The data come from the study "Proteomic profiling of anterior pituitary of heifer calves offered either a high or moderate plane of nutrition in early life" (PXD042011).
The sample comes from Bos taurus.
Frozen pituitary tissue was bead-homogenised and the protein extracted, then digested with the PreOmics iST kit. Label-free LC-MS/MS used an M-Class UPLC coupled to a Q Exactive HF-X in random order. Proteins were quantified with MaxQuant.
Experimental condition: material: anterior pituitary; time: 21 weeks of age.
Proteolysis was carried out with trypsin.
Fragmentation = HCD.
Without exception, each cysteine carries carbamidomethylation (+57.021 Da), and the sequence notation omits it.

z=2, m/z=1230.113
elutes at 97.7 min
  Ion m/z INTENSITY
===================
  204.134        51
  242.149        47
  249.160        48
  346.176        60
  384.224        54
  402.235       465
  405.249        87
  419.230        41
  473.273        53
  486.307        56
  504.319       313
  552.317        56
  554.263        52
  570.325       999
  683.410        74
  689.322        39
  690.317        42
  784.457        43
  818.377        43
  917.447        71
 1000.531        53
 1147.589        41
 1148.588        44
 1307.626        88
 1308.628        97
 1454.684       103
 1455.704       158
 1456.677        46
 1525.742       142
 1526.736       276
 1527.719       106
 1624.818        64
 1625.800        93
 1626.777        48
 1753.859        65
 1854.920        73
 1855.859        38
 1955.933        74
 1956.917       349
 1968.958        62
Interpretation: IYKVPSTETEALASNLMGMFEK
Confidence in the match: toss-up
Explained peaks: a2 249.160, b3 405.249, b4-H2O 486.307, b4 504.319, y4 554.263, b10 1148.588, y18 1955.933